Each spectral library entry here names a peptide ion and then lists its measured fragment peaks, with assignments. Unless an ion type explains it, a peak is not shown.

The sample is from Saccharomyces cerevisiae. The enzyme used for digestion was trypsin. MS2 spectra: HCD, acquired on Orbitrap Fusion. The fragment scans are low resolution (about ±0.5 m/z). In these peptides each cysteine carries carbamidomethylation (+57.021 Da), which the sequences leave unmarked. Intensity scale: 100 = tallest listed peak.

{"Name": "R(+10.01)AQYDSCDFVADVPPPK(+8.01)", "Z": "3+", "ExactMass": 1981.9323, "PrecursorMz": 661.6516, "mz": [120.1,252.2,349.2,366.2,446.2,447.2,503.7,529.3,545.3,644.3,645.2,731.4,732.4,830.4,831.4,1006.3,1007.3,1153.4], "relInt": [81,13,30,29,100,20,17,10,16,40,10,77,26,24,11,77,34,19], "annotation": ["imm. F","y2","y3","b3","y4","y4 isotope","b8^2+","b4","y5","b5","b5 isotope","y7","y7 isotope","y8","y8 isotope","b8","b8 isotope","b9"]}
Estimated probability: 99%

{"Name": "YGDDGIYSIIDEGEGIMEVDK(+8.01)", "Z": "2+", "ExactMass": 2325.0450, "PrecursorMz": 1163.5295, "mz": [155.1,270.1,336.1,369.1,451.1,490.1,498.2,508.1,603.2,621.2,622.2,629.2,630.2,784.3,799.5,800.5,966.4,985.4,986.4,1114.5,1115.4], "relInt": [42,71,64,54,68,42,47,45,46,91,44,100,44,32,59,32,40,82,46,48,35], "annotation": ["y1","y2","b3","y3","b4","b5-18","y4","b5","b6-18","b6","b6 isotope","y5","y5 isotope","b7","y7","y7 isotope","b9-18","y9","y9 isotope","y10","y10 isotope"]}
Estimated probability: 99%

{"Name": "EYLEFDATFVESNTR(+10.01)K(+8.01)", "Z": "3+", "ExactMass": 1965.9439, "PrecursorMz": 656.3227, "mz": [120.1,136.1,265.1,293.1,550.2,586.0,643.6,716.6,752.3,781.5,837.7,851.4,998.5], "relInt": [48,77,100,37,36,42,76,71,59,85,36,47,53], "annotation": ["imm. F","imm. Y","a2","b2","y9^2+","y10^2+","y11^2+","b12^2+ or y12^2+","y6","y13^2+","y14^2+","y7","y8"]}
Estimated probability: 99%

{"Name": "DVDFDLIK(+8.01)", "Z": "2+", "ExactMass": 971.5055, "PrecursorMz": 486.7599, "mz": [120.1,137.0,155.1,187.1,215.1,268.2,330.1,381.3,496.2,497.3,643.4,644.3,758.4,759.4], "relInt": [3,6,7,100,13,7,2,5,4,1,10,4,41,20], "annotation": ["imm. F","y1-18","y1","a2","b2","y2","b3","y3","y4","y4 isotope","y5","y5 isotope","y6","y6 isotope"]}
Estimated probability: 99%

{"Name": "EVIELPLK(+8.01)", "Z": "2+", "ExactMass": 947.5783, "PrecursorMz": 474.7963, "mz": [155.1,201.1,211.1,229.1,324.2,360.8,365.2,366.2,453.3,478.3,479.2,589.4,607.4,608.4,720.4,721.4], "relInt": [24,59,28,18,17,20,100,16,14,50,13,17,52,20,54,23], "annotation": ["y1","a2","b2-18","b2","b3-18","y6^2+","y3","y3 isotope","b4-18","y4","y4 isotope","y5-18","y5","y5 isotope","y6","y6 isotope"]}
Estimated probability: 99%